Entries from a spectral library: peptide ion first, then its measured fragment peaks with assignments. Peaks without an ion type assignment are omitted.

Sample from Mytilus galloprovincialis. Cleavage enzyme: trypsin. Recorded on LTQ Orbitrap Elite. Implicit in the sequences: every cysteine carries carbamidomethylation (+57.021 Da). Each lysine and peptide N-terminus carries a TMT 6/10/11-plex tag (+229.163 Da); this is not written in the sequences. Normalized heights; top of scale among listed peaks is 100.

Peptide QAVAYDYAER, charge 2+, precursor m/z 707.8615
877.4602,100%(b6)  538.2619,94%(y4)  175.1188,67%(y1)  230.1703,67%(intact tag)  1057.4923,43%(y9)
136.0757,38%(immonium Y)  429.2653,36%(b2)  599.3718,32%(b4)  528.3330,25%(b3)  887.3878,22%(y7)
350.1347,20%(int(AYD))  330.2332,20%(a1)  653.2905,17%(y5)
Certainty: near certain